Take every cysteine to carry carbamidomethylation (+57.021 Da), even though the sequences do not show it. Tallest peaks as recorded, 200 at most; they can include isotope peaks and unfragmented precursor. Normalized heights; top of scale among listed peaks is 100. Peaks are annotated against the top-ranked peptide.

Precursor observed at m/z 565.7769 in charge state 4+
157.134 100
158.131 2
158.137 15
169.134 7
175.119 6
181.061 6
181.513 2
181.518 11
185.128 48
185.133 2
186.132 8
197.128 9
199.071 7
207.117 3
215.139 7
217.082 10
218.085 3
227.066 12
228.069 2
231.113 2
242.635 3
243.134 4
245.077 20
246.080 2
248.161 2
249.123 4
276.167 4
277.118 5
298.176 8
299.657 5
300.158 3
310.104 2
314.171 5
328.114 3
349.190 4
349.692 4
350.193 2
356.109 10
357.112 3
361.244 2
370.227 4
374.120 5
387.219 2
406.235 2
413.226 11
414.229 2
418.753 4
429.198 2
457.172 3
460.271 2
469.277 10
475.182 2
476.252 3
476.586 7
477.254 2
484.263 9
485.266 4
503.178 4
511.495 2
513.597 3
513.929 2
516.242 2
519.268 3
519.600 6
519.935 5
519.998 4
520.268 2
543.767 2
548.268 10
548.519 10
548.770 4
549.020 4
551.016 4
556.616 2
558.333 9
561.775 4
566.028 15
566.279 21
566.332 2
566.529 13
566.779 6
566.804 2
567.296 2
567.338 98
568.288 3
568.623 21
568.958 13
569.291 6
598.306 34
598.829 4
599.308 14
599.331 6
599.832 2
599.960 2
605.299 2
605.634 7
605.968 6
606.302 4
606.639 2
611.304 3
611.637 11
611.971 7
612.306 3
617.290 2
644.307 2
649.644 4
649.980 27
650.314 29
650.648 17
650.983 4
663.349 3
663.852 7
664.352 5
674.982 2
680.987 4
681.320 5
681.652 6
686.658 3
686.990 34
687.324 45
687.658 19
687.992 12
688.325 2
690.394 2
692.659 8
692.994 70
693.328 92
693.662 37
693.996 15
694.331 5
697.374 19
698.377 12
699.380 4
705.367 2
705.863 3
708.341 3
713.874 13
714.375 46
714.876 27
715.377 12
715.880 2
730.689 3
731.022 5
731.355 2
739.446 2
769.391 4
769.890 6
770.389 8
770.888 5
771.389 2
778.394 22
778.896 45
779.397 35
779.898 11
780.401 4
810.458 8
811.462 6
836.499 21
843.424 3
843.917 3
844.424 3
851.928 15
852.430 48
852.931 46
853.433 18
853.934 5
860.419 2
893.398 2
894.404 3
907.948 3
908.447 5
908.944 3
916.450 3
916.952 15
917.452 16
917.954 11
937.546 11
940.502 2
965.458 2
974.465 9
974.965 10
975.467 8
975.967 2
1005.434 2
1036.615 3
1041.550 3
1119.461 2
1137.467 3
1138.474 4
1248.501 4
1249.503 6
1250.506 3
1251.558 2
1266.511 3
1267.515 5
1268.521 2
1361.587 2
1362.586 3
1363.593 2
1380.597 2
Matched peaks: 175.119 y1, 276.167 y2, 413.226 y3, 207.117 y3++, 484.263 y4, 242.635 y4++, 598.306 y5, 299.657 y5++, 697.374 y6, 349.190 y6++, 810.458 y7, 598.829 y10++, 663.349 y11++, 713.874 y12++, 476.252 y12+++, 778.394 y13++, 519.268 y13+++, 851.928 y14++, 568.288 y14+++, 916.450 y15++, 611.304 y15+++, 649.644 y16+++, 692.659 y17+++, 185.128 b2, 314.171 b3, 429.198 b4, 705.367 y12-NH3++, 769.391 y13-H2O++, 965.458 y16-NH3++, 157.134 a2, 356.109 EDE-H2O internal, 374.120 EDE internal, 516.242 ETER internal, 158.137 a2 M+1, 186.132 b2 M+1, 300.158 y5++ M+1, 357.112 EDE-H2O internal M+1, 414.229 y3 M+1, 485.266 y4 M+1, 599.308 y5 M+1, 698.377 y6 M+1, 699.380 y6 M+2, 705.863 y12-NH3++ M+1, 769.890 y13-H2O++ M+1, 770.389 y13-H2O++ M+2, 770.888 y13-H2O++ M+3, 811.462 y7 M+1
Peptide: ALEDEFETERTEIVNAHTR (0.99)
Modified residues: none | Share of listed intensity explained: 24% | Bond coverage: 15 of 18 | Protein match: Dynein regulatory complex subunit 2 (DRC2, A8JB22) | Protein positions: 154-172 | Observed mass: 2259.078 Da

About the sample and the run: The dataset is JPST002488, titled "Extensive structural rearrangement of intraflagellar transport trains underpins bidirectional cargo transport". Sample organism: Chlamydomonas reinhardtii. Recorded for this sample: strain: CC-4422 (dhc1b-3, mt+); genotype: dhc1b-3 temperature-sensitive dynein-2 heavy chain mutant; material: cilia; treatment: 34 °C for 10 hours, in situ DSSO cross-linking; medium: Tris-acetate-phosphate (TAP); extract: DSSO cross-linked peptides, size exclusion chromatography fraction; fraction: SEC C4. Digest: trypsin. Instrument = Orbitrap Eclipse.